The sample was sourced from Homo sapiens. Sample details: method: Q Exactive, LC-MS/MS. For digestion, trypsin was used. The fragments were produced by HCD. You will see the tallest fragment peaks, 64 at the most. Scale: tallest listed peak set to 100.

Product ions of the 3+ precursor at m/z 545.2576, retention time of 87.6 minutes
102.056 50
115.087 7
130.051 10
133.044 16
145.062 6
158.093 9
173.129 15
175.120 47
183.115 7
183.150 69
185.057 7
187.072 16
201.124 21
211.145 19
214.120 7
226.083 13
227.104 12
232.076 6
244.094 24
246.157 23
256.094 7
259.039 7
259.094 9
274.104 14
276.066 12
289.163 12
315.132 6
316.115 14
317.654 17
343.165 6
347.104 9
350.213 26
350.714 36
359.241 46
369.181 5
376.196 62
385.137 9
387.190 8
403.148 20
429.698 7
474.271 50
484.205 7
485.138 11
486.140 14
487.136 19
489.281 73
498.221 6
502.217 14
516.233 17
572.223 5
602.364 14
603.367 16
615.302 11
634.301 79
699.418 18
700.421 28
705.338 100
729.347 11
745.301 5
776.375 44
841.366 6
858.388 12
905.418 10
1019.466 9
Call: ISGQ[Deamidated]EVNEAAC[Carbamidomethyl]DIAR
Match confidence: 99%
Modified residues: deamidation on Q4 and carbamidomethylation on C11 | Elemental formula: C65H108N20O27S | Matched intensity: 61% | Organism: Homo sapiens | Precursor neutral mass: 1632.751 Da
Interpreted peaks: 705.338 is y6 | 634.301 is y5 | 102.056 is imm(E) | 474.271 is y4 | 175.120 is y1 | 359.241 is y3 | 776.375 is y7 | 244.094 is internal-NE | 246.157 is y2 | 201.124 is b2 | 403.148 is internal-SGQ[Deamidated]E | 317.654 is y5(2+) | 516.233 is b5 | 133.044 is imm(C(cam)) | 187.072 is internal-GQ[Deamidated] | 173.129 is a2 | 274.104 is internal-SGQ[Deamidated] | 316.115 is internal-GQ[Deamidated]E | 226.083 is internal-NE-H2O | 858.388 is b8 | 276.066 is internal-C[Carbamidomethyl]D | 729.347 is b7 | 615.302 is b6 | 905.418 is y8 | 1019.466 is y9 | 347.104 is internal-AC[Carbamidomethyl]D | 158.093 is y1-NH3 | 259.094 is internal-Q[Deamidated]E | 387.190 is b4 | 183.115 is b2-H2O | 256.094 is internal-SGQ[Deamidated]-H2O | 214.120 is internal-VN | 498.221 is b5-H2O | 315.132 is internal-NEA | 841.366 is b8-NH3 | 232.076 is internal-AC[Carbamidomethyl] | 343.165 is internal-EVN | 145.062 is internal-SG | 369.181 is b4-H2O